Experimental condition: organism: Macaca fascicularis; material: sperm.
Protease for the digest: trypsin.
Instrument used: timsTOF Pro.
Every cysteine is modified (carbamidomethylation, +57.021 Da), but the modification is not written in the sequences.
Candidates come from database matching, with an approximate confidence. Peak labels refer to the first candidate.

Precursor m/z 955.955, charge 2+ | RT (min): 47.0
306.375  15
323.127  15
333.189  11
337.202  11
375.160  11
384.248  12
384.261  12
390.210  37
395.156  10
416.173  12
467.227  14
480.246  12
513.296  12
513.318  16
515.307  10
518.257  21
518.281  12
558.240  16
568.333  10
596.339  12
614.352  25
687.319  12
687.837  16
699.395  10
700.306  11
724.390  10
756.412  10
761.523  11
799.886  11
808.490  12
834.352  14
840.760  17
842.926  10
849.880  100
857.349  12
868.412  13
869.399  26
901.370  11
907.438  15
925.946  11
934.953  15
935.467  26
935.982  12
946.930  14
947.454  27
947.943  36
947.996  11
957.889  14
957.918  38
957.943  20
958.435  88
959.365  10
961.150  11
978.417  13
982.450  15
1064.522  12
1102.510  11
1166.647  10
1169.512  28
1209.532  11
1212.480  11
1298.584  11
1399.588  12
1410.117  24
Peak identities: 333.189 = y2, 384.261 = b3, 390.210 = y3, 416.173 = int ETQG, 513.296 = b4, 518.281 = y4, 558.240 = int WQGW, 596.339 = b5-H2O, 614.352 = b5, 687.319 = y5-NH3, 724.390 = b6-H2O, 849.880 = y13^2, 947.454 = p-NH3^2, 1169.512 = y9
Suggested sequence: IVK[+43.0058]ETQGMNYWQGWK
Estimated confidence: fairly confident, 90%
Modified residues: carbamylation on K3; Chemical formula: C87H127N23O24S; Share of listed intensity explained: 29%; Measured neutral mass: 1909.895 Da; Residues whose order the peaks leave open: I1-V2, G7-W11, W14-K15